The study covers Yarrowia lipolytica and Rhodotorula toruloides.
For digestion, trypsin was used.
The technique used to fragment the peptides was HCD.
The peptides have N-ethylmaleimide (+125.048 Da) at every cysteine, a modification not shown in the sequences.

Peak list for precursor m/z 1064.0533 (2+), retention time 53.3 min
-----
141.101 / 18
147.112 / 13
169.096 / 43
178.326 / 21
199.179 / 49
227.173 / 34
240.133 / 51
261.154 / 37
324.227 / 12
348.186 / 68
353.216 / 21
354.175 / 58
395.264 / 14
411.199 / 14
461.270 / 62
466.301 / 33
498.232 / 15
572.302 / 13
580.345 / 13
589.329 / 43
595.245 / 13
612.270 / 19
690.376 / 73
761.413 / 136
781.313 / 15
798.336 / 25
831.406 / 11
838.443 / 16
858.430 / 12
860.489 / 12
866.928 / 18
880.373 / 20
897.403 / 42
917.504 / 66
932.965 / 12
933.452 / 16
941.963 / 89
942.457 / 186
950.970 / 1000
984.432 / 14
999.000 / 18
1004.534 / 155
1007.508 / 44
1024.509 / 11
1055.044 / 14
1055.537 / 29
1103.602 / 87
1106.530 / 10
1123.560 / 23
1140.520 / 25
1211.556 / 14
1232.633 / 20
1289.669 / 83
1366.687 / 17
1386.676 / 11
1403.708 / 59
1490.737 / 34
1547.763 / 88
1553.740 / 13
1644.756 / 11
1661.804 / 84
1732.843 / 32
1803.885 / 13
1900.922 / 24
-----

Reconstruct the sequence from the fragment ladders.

Since the precursor at m/z 1064.0533 has charge 2+, its neutral mass is 2126.092 Da.

Series: y; read from: C-terminus; start: water plus a proton (19.018):
y1 147.112: +128.094 = K
y2 261.154: +114.042 = N
y3 348.186: +87.032 = S
y4 461.270: +113.084 = L/I
y5 589.329: +128.059 = Q
y6 690.376: +101.047 = T
y7 761.413: +71.037 = A
y8 860.489: +99.076 = V
y9 917.504: +57.015 = G
y10 1004.534: +87.030 = S
y11 1103.602: +99.068 = V
y12 1232.633: +129.031 = E
y13 1289.669: +57.036 = G
y14 1403.708: +114.039 = N
y15 1490.737: +87.029 = S
y16 1547.763: +57.026 = G
y17 1661.804: +114.041 = N
y18 1732.843: +71.039 = A
y19 1803.885: +71.042 = A
y20 1900.922: +97.037 = P
Between the last y ion and the whole peptide (MH+): 226.18 = a mass that would fit L/I + L/I

The b series is read from the N-terminus and starts from a proton (1.007):
b2 227.173: +226.166 = a mass that would fit L/I + L/I
b3 324.227: +97.054 = P
b4 395.264: +71.037 = A
b5 466.301: +71.037 = A
b6 580.345: +114.044 = N
b? 838.443: +258.098 = a mass that would fit E + E
b? 1024.509: +186.066 = possibly W, or A + D, or E + G
b? 1123.560: +99.051 = V
b? 1366.687: +243.127 = possibly D + K, or R + S

From these steps alone: <gap 226.166>PAANGSNGEVSGVATQLSNK. Any L could be I.

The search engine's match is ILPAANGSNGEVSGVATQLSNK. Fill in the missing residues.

The gap of 226.166 is IL, calculated 226.168.
Its calculated mass is 2126.097 Da, and the precursor gives 2126.092.

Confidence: firm, 99%
Assigned peaks: 950.970 = y20^2+, 942.457 = y20-17^2+, 1004.534 = y10, 761.413 = y7, 941.963 = y20-18^2+, 1547.763 = y16, 1103.602 = y11, 1661.804 = y17, 1289.669 = y13, 690.376 = y6, 348.186 = y3, 917.504 = y9, 461.270 = y4, 1403.708 = y14, 354.175 = PAAN internal, 240.133 = PAA internal, 199.179 = a2, 1007.508 = y21^2+, 169.096 = PA internal, 589.329 = y5, 261.154 = y2, 1490.737 = y15, 227.173 = b2, 466.301 = b5, 1732.843 = y18, 1055.537 = prec-17^2+, 1900.922 = y20, 1123.560 = b12, 353.216 = LPAA internal, 1232.633 = y12, 141.101 = PA-28 internal, 866.928 = y18^2+, 999.000 = y21-17^2+, 1366.687 = b15, 838.443 = b9, 498.232 = PAANGS internal, 411.199 = PAANG internal, 395.264 = b4, 1055.044 = prec-18^2+, 1803.885 = y19, 572.302 = y5-17, 147.112 = y1, 580.345 = b6, 324.227 = b3, 860.489 = y8, 1386.676 = y14-17, 1024.509 = b11, 831.406 = y17^2+